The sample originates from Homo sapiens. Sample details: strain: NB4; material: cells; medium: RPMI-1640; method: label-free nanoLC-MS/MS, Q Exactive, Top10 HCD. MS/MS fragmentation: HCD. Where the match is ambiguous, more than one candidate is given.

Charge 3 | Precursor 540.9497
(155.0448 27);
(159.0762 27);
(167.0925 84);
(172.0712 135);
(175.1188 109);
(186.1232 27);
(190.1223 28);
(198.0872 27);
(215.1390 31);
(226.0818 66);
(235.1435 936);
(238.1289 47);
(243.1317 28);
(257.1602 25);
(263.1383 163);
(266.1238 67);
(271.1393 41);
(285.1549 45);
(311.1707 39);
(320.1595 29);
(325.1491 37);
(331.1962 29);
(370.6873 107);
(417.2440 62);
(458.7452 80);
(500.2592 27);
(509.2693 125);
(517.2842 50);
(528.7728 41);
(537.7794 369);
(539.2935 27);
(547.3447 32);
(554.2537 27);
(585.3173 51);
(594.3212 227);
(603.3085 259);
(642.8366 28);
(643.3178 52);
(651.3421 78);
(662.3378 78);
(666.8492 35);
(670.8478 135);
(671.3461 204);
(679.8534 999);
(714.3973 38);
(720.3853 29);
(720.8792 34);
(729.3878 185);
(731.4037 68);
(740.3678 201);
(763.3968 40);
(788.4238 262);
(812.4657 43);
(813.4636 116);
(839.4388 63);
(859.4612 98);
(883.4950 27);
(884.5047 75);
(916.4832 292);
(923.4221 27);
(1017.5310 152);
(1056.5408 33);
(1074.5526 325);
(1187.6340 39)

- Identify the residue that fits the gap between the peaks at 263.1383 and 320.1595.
  gap=57.0212; residue=glycine (G); residue mass=57.0215

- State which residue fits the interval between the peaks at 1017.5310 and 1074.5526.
  A gap of 57.0216 fits glycine (G), residue mass 57.0215.

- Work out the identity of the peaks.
  y1 +R (175.1188), y3 +LE (417.2440), y5 +GE (603.3085), y6 +K (731.4037), y7 +G (788.4238), y8 +A (859.4612), y9 +G (916.4832), y9++ (458.7452), y10 +T (1017.5310), y10++ (509.2693), y11 +G (1074.5526), y11++ (537.7794), y12 +L (1187.6340), y12++ (594.3212), y13++ +N (651.3421), y14++ +G (679.8534), y15++ +V (729.3878), b2 +YV (263.1383), b3 +G (320.1595), y10-H2O++ (500.2592), y11-H2O (1056.5408), y11-H2O++ (528.7728), y12-H2O++ (585.3173), y14-H2O++ (670.8478), y14-NH3++ (671.3461), y15-H2O++ (720.3853), y15-NH3++ (720.8792), a2 (235.1435), internal-GT (159.0762), internal-GN (172.0712), internal-GK (186.1232), internal-EL-CO (215.1390), internal-EL (243.1317), internal-AGK (257.1602), internal-VGN (271.1393), internal-GNL (285.1549)

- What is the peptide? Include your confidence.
  YVGNLGTGAGKGELER
Conf.: very strong